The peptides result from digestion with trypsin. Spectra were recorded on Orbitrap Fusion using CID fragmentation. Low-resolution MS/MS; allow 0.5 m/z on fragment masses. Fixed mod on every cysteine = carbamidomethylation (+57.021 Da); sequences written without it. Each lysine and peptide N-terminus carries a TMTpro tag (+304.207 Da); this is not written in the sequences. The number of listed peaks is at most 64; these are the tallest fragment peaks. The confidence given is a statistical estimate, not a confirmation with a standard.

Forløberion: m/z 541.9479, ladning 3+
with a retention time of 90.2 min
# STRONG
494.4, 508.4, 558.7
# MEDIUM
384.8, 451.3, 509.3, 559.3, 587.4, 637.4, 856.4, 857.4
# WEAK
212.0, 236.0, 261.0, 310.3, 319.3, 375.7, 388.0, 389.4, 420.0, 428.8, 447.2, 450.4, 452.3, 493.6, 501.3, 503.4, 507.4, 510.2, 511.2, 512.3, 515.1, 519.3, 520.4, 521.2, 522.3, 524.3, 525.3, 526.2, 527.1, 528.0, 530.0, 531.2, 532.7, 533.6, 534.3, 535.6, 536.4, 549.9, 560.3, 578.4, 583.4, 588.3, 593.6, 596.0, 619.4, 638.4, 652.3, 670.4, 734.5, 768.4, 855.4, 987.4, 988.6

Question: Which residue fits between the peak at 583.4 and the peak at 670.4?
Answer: The peaks are 87.0 apart, matching serine (S) with residue mass 87.0.

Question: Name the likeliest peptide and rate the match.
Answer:
  DYSGEMEGK [99%]

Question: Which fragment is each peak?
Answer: 508.4: y2, 494.4: b6++, 558.7: b7++, 856.4: b5, 587.4: b8++, 451.3: y1, 384.8: y4++, 509.3: y2 isotope, 637.4: y3, 857.4: b5 isotope, 428.8: b5++, 319.3: y3++, 549.9: b7-H2O++, 987.4: b6, 521.2: y7++, 638.4: y3 isotope, 583.4: b2, 619.4: y3-H2O, 670.4: b3, 452.3: y1 isotope, 988.6: b6 isotope, 768.4: y4